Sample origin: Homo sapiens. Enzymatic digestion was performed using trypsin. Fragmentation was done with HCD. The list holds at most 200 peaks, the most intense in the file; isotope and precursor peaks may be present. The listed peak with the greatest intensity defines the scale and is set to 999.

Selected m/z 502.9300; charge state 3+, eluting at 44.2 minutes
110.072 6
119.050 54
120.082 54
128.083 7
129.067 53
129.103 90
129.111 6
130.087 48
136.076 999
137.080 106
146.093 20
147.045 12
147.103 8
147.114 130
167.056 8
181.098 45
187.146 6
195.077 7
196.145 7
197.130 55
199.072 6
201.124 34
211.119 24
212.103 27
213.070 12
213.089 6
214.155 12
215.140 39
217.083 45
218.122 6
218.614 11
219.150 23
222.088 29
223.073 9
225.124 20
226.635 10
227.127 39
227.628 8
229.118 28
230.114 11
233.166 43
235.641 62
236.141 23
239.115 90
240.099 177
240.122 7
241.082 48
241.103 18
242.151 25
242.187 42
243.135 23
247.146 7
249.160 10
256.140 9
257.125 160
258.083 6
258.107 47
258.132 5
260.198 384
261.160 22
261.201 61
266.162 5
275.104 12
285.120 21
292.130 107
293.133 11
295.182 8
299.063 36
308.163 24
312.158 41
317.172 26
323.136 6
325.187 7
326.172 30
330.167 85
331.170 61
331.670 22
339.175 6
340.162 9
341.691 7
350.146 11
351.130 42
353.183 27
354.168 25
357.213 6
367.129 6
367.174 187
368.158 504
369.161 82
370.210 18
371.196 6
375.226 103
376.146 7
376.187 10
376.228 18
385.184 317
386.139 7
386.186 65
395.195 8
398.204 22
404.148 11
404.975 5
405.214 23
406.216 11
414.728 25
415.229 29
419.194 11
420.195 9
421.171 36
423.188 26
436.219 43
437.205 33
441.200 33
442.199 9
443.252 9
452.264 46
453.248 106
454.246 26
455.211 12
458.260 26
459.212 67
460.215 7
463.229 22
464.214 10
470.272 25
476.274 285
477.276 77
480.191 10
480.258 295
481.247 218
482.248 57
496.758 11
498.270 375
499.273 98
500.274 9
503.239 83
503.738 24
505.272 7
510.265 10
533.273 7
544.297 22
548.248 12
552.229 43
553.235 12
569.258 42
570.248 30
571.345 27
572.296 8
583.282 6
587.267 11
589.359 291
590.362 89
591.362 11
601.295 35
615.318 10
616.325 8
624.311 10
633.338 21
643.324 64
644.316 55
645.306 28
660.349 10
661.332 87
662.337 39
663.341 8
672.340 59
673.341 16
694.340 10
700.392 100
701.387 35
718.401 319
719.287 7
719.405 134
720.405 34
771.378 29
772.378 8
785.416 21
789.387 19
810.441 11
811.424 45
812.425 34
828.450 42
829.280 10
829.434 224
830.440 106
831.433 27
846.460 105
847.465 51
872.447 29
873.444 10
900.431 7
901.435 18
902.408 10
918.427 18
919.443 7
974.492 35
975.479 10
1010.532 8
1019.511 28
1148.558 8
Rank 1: QQQIYQELTDLK
Confidence: 90%
Calculated mass: 1505.7726 Da | Explained intensity: 75% | Bonds covered: 10 of 11 | Source protein: C-type lectin domain family 4 member M (CLEC4M, Q9H2X3) | Residues: 247-258 | Taxon: Homo sapiens | Observed mass: 1505.768 Da | Order not fixed by the main ion series: none
Peaks accounted for: 136.076 is Imm-Y | 368.158 is b3-NH3 | 260.198 is y2 | 498.270 is b4 | 718.401 is y6 | 385.184 is b3 | 480.258 is b4-H2O | 589.359 is y5 | 476.274 is y4 | 829.434 is y7-NH3 | 481.247 is b4-NH3 | 367.174 is b3-H2O | 240.099 is b2-NH3 | 257.125 is b2 | 719.405 is y6 isotope | 147.114 is y1 | 292.130 is int(YQ) | 137.080 is Imm-Y isotope | 830.440 is y7-NH3 isotope | 846.460 is y7 | 375.226 is y3 | 700.392 is y6-H2O | 499.273 is b4 isotope | 239.115 is b2-H2O | 129.103 is y1-H2O | 590.362 is y5 isotope | 661.332 is b5 | 330.167 is int(LTD) | 369.161 is b3-NH3 isotope | 477.276 is y4 isotope | 459.212 is int(ELTD) | 386.186 is b3 isotope | 643.324 is b5-H2O | 261.201 is y2 isotope | 482.248 is b4-NH3 isotope | 197.130 is int(LT-H2O) | 847.465 is y7 isotope | 130.087 is y1-NH3 | 217.083 is int(TD) | 242.187 is y2-H2O | 828.450 is y7-H2O | 312.158 is int(LTD-H2O) | 215.140 is int(LT) | 662.337 is b5 isotope | 421.171 is int(YQE) | 201.124 is int(DL-CO) | 720.405 is y6 2nd isotope | 771.378 is b6-H2O | 229.118 is int(DL) | 571.345 is y5-H2O | 353.183 is int(QEL-H2O) | 458.260 is y4-H2O | 242.151 is int(QI) | 470.272 is a4 | 414.728 is y7-H2O^2 | 243.135 is int(EL) | 405.214 is int(QIY) | 633.338 is a5 | 225.124 is int(EL-H2O) | 789.387 is b6 | 376.228 is y3 isotope | 370.210 is int(QQI) | 241.103 is b2-NH3 isotope | 918.427 is b7 | 214.155 is int(QI-CO) | 293.133 is int(YQ) isotope | 496.758 is y8-NH3^2 | 591.362 is y5 2nd isotope | 406.216 is int(QIY) isotope | 500.274 is b4 2nd isotope | 443.252 is int(LTDL) | 663.341 is b5 2nd isotope | 295.182 is y5^2 | 772.378 is b6-H2O isotope | 900.431 is b7-H2O | 533.273 is int(QQIY) | 460.215 is int(ELTD) isotope | 187.146 is int(LT-CO) | 199.072 is int(TD-H2O) | 371.196 is int(QEL) | 357.213 is y3-H2O